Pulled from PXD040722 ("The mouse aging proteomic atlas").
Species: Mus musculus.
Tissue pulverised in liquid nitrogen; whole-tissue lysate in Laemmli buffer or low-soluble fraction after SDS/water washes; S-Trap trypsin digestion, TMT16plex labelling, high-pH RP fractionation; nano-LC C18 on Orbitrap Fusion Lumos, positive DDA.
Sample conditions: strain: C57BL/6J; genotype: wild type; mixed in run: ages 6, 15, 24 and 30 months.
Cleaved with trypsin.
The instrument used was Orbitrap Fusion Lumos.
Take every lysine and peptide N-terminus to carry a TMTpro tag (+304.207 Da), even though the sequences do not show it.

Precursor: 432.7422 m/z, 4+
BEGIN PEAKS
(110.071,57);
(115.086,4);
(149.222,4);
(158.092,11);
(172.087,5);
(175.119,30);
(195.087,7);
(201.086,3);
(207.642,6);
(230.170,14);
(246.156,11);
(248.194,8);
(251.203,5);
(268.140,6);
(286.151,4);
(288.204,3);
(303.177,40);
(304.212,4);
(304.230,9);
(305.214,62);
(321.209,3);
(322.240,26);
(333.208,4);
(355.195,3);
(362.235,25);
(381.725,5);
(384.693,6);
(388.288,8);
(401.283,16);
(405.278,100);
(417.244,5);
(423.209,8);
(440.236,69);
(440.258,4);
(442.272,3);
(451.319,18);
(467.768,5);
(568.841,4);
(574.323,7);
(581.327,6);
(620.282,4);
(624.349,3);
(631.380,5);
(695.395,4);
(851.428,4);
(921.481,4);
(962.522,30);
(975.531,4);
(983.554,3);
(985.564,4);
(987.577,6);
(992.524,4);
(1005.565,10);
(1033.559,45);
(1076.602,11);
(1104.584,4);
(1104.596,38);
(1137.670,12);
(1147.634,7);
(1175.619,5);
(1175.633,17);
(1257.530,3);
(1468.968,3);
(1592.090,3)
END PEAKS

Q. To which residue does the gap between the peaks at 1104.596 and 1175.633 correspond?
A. The gap comes to 71.037. The residue that fits is alanine (A), residue mass 71.037.

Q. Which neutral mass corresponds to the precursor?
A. It comes to 1726.940 Da, via (m/z − 1.00728) × 4.

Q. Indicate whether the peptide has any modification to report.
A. No modifications to list.

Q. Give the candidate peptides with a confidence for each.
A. TRAEAEAAAIHGAR
Est. probability: 0.99

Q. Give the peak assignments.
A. 110.071 = H immonium; 158.092 = y1-NH3; 175.119 = y1; 195.087 = HG internal; 201.086 = AE internal; 246.156 = y2; 286.151 = y3-NH3; 303.177 = y3; 305.214 = intact tag; 381.725 = b4^2; 417.244 = b5^2; 423.209 = y4-NH3; 440.236 = y4; 695.395 = y7; 962.522 = b6; 1005.565 = a7; 1033.559 = b7; 1076.602 = a8; 1104.596 = b8; 1147.634 = a9; 1175.633 = b9

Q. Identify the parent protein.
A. RNA-binding protein 26 (Rbm26, Q6NZN0), residues 939 to 952.